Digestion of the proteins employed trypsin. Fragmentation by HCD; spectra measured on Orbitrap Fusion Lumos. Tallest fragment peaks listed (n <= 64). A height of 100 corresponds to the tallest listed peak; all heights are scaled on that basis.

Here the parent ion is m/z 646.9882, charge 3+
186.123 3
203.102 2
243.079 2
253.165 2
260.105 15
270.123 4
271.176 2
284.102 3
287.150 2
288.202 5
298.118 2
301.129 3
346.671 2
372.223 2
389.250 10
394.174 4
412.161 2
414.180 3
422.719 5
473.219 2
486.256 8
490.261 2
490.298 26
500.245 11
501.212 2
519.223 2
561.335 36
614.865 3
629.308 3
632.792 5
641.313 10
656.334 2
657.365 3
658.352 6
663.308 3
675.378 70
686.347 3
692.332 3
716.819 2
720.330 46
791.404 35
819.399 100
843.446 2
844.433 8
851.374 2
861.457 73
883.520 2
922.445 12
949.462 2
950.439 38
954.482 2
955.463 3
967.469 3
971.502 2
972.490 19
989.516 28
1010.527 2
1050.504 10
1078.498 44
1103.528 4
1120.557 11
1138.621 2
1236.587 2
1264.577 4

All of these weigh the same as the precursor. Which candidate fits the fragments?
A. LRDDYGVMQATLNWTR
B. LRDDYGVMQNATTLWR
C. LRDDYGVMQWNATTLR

LRDDYGVMQWNATTLR (C). Count of matched b and y ions: 9 for A, 9 for B and 16 for C.

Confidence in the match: very strong, 99%
Peak assignments: 819.399: b7, 861.457: y7, 675.378: y6, 720.330: b6, 1078.498: b9, 950.439: b8, 561.335: y5, 791.404: a7, 989.516: y8, 490.298: y4, 972.490: y8-NH3, 260.105: int MQ, 922.445: a8, 1120.557: y9, 500.245: b4, 641.313: p-NH3(3+), 389.250: y3, 1050.504: a9, 486.256: y8-H2O(2+), 844.433: y7-NH3, 658.352: y6-NH3, 288.202: y2, 422.719: y7-NH3(2+), 632.792: b10(2+), 1103.528: y9-NH3, 1264.577: b10, 301.129: int WN, 663.308: b5, 186.123: y3-H2O(2+), 657.365: y6-H2O, 692.332: a6, 253.165: b2-NH3, 203.102: int TT, 716.819: b12-NH3(2+), 271.176: y2-NH3, 372.223: y3-NH3, 971.502: y8-H2O, 843.446: y7-H2O, 1236.587: a10